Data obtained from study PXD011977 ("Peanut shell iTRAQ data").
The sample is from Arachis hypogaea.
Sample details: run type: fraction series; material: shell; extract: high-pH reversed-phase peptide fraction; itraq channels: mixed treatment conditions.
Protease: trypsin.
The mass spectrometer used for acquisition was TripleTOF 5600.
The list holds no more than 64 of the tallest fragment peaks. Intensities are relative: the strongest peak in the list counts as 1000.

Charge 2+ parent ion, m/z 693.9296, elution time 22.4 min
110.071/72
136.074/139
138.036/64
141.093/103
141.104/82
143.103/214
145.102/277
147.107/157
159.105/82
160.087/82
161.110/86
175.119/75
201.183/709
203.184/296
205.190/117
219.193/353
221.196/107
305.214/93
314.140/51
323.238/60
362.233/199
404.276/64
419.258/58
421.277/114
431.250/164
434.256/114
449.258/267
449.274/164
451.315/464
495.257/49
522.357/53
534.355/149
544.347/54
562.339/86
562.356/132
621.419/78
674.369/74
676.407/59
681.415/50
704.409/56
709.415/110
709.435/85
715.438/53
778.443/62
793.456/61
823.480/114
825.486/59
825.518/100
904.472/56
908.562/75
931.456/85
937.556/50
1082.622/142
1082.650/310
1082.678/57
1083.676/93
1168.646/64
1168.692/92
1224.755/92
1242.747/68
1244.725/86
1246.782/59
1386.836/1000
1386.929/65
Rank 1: [iTRAQ8plex]-GSIFGGLK[iTRAQ8plex], high, 95%
Elemental formula: C50[13C]14H107N15[15N]2O16 | Monoisotopic mass: 1385.8492 Da | Mass error: -3.3 ppm | Bonds covered: 6 of 7 | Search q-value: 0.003 | Measured neutral mass: 1385.845 Da
Peak annotations: {"451.315": "y1", "362.233": "b1", "449.274": "b2", "431.250": "b2-H2O", "534.355": "a3", "562.356": "b3", "421.277": "a2", "709.415": "b4", "825.518": "y5", "305.214": "tag ion", "621.419": "y3", "544.347": "b3-H2O"}